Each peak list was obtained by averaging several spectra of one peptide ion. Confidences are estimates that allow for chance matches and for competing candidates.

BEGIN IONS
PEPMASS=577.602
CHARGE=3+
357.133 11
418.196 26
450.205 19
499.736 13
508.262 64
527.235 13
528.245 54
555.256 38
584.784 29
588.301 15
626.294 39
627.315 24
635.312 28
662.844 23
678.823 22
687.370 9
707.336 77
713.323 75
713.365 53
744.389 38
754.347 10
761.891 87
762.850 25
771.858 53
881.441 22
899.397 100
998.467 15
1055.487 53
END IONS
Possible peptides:
- GMEGSTLGVWSAHGEGR - 99%
Modifications: none | Chemical formula: C72H111N23O25S | Share of listed intensity explained: 64% | Cleavages seen: 12 of 16
Ion assignments: [(418.20, "y4"), (555.26, "y5"), (626.29, "y6"), (713.32, "y7"), (899.40, "y8"), (450.21, "y8++"), (998.47, "y9"), (499.74, "y9++"), (1055.49, "y10"), (528.25, "y10++"), (584.78, "y11++"), (635.31, "y12++"), (678.82, "y13++"), (707.34, "y14++"), (771.86, "y15++"), (762.85, "y15-H2O++")]

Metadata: In terms of species, the sample is from Zea mays. Method used for fragmentation: CID.